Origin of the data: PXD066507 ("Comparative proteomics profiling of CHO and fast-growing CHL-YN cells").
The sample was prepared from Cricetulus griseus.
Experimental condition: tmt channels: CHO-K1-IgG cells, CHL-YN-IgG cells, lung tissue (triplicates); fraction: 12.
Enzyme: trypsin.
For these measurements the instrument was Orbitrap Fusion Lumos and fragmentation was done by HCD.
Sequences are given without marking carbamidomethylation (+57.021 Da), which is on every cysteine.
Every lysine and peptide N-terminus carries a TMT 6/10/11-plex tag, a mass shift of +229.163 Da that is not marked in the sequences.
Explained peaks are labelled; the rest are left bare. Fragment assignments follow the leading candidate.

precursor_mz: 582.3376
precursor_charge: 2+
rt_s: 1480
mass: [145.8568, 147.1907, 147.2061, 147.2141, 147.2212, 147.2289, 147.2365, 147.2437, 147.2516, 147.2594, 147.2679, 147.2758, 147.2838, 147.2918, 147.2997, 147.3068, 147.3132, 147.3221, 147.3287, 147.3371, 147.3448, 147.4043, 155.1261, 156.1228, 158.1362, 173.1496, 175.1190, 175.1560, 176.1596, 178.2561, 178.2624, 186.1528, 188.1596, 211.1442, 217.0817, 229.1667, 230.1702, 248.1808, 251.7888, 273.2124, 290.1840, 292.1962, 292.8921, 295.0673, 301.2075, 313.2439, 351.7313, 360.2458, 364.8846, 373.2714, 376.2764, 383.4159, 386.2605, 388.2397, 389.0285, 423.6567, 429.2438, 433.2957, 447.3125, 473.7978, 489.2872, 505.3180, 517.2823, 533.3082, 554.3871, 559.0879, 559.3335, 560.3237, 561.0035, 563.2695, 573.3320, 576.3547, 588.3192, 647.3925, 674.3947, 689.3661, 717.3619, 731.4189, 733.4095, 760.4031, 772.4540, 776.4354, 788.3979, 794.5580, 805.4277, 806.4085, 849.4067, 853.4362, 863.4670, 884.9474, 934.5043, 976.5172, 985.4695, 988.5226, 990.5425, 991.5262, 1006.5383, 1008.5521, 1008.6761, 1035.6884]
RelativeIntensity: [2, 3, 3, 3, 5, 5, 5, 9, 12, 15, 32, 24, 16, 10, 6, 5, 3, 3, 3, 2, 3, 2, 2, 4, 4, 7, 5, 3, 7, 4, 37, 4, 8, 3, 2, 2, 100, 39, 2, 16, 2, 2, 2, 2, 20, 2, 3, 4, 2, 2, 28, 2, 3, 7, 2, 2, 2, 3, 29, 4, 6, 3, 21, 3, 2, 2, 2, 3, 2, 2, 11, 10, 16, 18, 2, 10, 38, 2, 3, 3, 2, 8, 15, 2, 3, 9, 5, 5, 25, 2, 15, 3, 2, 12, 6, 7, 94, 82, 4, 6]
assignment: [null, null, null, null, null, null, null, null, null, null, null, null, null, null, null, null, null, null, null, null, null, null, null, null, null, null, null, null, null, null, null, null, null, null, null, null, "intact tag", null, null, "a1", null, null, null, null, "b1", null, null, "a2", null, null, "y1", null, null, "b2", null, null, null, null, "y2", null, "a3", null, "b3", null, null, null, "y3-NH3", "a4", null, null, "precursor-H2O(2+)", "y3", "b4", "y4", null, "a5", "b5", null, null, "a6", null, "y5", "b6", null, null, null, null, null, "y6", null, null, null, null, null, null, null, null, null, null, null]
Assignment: ASEAEAK, 99%
PTMs: only the fixed ones; Precursor mass error: +0.6 ppm; Share of listed intensity explained: 38%; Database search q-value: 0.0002; Neutral mass: 1162.661 Da